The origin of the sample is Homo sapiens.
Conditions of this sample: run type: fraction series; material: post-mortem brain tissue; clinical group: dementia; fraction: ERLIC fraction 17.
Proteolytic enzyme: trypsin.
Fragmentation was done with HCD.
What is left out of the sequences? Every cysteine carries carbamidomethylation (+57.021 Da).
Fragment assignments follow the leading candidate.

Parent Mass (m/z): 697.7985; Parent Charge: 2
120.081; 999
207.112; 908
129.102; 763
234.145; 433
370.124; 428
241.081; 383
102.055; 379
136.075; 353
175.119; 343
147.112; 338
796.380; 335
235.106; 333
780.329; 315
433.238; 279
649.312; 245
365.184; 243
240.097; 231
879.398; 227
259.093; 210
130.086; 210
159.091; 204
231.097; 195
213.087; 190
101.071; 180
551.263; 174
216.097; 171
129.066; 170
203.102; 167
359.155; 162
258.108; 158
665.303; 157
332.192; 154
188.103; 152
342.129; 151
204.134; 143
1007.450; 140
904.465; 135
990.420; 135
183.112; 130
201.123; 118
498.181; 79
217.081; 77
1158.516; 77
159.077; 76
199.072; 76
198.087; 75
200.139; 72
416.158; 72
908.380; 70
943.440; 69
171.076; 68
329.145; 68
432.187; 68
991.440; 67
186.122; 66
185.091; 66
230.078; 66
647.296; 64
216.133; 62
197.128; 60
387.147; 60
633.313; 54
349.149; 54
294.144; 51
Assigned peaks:
| m/z | ion |
|---|---|
| 147.112 | y1 |
| 234.145 | y2 |
| 365.184 | y3 |
| 551.263 | y4 |
| 665.303 | y5 |
| 780.329 | y6 |
| 879.398 | y7 |
| 1007.450 | y8 |
| 259.093 | b2 |
| 129.102 | y1-H2O |
| 130.086 | y1-NH3 |
| 216.133 | y2-H2O |
| 647.296 | y5-H2O |
| 990.420 | y8-NH3 |
| 241.081 | b2-H2O |
| 370.124 | b3-H2O |
| 498.181 | b4-H2O |
| 231.097 | a2 |
| 329.145 | int. VDN |
| 359.155 | int. TEQ |
| 416.158 | int. DNW |
| 101.071 | immonium Q |
| 102.055 | immonium E |
| 159.091 | immonium W |
Peptide call: (+42.01)-DTEQVDNWMSK
Conf.: 0.99
Monoisotopic mass: 1393.5820 Da; Precursor error: +0.3 ppm; Share of listed intensity explained: 44%; Bonds covered: 9 of 10; From protein: Spectrin alpha chain, non-erythrocytic 1 (SPTAN1, Q13813); Residues: 475-485; Organism: Homo sapiens; Precursor neutral mass: 1393.582 Da